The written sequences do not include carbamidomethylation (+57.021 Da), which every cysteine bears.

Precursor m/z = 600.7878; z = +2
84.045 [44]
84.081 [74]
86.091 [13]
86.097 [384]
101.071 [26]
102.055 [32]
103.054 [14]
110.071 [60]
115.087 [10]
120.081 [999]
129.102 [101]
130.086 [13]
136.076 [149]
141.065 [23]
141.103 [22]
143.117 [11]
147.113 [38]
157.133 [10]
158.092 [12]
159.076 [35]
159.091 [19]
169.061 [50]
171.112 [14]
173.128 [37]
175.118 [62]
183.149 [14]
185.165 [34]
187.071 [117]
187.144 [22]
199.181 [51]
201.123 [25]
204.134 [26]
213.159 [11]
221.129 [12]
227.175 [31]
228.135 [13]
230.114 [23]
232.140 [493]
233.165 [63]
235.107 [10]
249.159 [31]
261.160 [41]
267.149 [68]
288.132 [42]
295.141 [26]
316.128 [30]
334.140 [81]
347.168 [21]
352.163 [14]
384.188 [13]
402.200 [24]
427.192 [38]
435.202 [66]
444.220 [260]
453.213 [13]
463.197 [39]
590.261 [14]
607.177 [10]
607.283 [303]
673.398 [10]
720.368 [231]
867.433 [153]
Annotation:
- 84.045: imm. E-H2O
- 86.097: imm. L/I
- 102.055: a1
- 120.081: imm. F
- 136.076: imm. Y
- 158.092: y1-NH3
- 159.076: a2
- 169.061: b2-H2O
- 175.118: y1
- 187.071: b2
- 232.140: y2
- 233.165: internal-FL-CO
- 261.160: internal-FL
- 295.141: y5-H2O²⁺
- 316.128: b3-H2O
- 334.140: b3
- 347.168: y3
- 352.163: internal-GFF
- 427.192: y4-NH3
- 444.220: y4
- 463.197: b4-H2O
- 590.261: y5-NH3
- 607.283: y5
- 720.368: y6
- 867.433: y7
Leading candidate: EGFFLYPDGR
Reliability: firm
Modifications: none | Calculated mass: 1199.5611 Da | Intensity explained: 78% | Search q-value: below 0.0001 | Precursor neutral mass: 1199.561 Da | Residues whose order the peaks leave open: E1-G2

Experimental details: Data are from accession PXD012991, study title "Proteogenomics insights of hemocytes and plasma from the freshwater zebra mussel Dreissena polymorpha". Taxonomy: Dreissena polymorpha. Digestion was done with trypsin. Analysis was carried out on Q Exactive.